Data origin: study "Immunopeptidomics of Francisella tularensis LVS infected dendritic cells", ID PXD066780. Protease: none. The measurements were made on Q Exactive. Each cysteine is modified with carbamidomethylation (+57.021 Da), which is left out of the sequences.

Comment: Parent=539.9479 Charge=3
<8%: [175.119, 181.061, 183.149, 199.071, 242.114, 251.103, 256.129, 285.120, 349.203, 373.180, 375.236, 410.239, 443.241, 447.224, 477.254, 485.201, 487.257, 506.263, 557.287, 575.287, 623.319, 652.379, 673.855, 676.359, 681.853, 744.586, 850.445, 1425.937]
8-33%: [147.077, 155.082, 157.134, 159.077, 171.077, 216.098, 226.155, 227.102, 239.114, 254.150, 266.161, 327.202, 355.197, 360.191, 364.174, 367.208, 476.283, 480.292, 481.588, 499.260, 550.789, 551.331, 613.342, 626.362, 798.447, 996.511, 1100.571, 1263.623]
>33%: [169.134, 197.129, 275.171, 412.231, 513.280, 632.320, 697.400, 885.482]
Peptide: TGPVYSQSTALTHKQ
Assignment confidence: almost certain
Elemental formula: C70H112N20O24
Explained intensity: 75%
Bonds covered: 13 of 14
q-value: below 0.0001
Species: Mus musculus
Neutral mass: 1616.822 Da
Assigned peaks: 147.077 = y1, 275.171 = y2, 412.231 = y3, 513.280 = y4, 626.362 = y5, 697.400 = y6, 349.203 = y6++, 798.447 = y7, 885.482 = y8, 443.241 = y8++, 1100.571 = y10, 550.789 = y10++, 1263.623 = y11, 632.320 = y11++, 681.853 = y12++, 487.257 = y13+++, 506.263 = y14+++, 159.077 = b2, 256.129 = b3, 355.197 = b4, 996.511 = y9-NH3, 623.319 = y11-H2O++, 327.202 = a4, 155.082 = int. GP, 169.134 = int. PV-CO, 197.129 = int. PV, 216.098 = int. SQ, 239.114 = int. TH, 251.103 = int. YS, 254.150 = int. GPV, 266.161 = int. HK, 360.191 = int. PVY, 367.208 = int. THK, 447.224 = int. PVYS, 480.292 = int. LTHK